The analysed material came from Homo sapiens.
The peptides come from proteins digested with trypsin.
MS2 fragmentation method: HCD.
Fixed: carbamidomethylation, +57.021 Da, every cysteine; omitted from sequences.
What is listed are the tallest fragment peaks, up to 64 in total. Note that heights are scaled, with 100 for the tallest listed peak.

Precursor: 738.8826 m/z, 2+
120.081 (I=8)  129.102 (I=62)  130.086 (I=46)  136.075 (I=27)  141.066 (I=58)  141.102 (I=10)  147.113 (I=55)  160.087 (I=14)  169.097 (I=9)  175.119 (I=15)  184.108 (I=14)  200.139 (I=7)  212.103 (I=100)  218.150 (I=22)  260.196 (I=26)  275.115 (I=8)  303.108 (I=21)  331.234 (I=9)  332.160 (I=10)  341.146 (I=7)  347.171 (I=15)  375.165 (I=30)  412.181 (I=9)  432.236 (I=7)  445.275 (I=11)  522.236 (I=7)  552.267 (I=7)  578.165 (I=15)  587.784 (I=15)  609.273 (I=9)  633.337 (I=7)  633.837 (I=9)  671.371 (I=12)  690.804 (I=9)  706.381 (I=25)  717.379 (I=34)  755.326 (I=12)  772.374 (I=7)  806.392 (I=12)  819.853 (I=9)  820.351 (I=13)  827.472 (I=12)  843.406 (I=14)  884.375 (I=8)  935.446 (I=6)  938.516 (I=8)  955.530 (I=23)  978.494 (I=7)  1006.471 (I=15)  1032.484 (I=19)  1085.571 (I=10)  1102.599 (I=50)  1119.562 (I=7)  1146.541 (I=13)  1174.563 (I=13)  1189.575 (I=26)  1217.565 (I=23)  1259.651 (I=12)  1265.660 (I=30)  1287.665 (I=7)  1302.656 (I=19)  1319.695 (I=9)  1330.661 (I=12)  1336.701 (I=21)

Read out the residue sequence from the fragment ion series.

A neutral mass of 1475.751 Da follows from the precursor at m/z 738.8826 with charge 2+.

y fragments, read from the C-terminus, starting with one water and one proton (19.018):
y1 147.113: +128.095 = K
y2 260.196: +113.083 = L/I
y3 331.234: +71.038 = A
y4 445.275: +114.041 = N
y6 671.371: +226.096 = tentatively E + P, order unknown
y7 827.472: +156.101 = R
y8 955.530: +128.058 = Q
y9 1102.599: +147.069 = F
y10 1265.660: +163.061 = Y
y11 1336.701: +71.041 = A
From the last y ion to the intact peptide (MH+): 140.06 = P with the terminal +43.01

From the N-terminus, the b series, with one proton (1.007) as its origin:
b1 141.066: +140.059 = P with the terminal +43.01
b2 212.103: +71.037 = A
b3 375.165: +163.062 = Y
b4 522.236: +147.071 = F
b6 806.392: +284.156 = tentatively Q + R, order unknown
b8 1032.484: +226.092 = tentatively E + P, order unknown
b9 1146.541: +114.057 = N
b10 1217.565: +71.024 = A
b11 1330.661: +113.096 = L/I
From: last b ion; to: whole peptide (MH+ - H2O); difference: 128.09 = K

These singly charged ions give only part of the sequence: [Carbamyl]-PAYFQR[226.092 Da]NALK. Read L as L or I.

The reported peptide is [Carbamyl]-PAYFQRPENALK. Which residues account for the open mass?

226.092 = PE (calculated 226.095)
Peptide mass: 1475.752 Da (calculated).

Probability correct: 99%
Marked peaks: 147.11 (y1), 260.20 (y2), 331.23 (y3), 445.28 (y4), 671.37 (y6), 827.47 (y7), 955.53 (y8), 1102.60 (y9), 1265.66 (y10), 633.34 (y10^2+), 1336.70 (y11), 141.07 (b1), 212.10 (b2), 375.17 (b3), 522.24 (b4), 806.39 (b6), 1032.48 (b8), 1146.54 (b9), 1217.57 (b10), 1330.66 (b11), 129.10 (y1-H2O), 130.09 (y1-NH3), 1085.57 (y9-NH3), 184.11 (a2), 347.17 (a3), 1189.58 (a10), 1302.66 (a11), 341.15 (internal PEN), 412.18 (internal PENA), 432.24 (internal FQR), 120.08 (immonium F), 136.08 (immonium Y), 633.84 (y10^2+ isotope)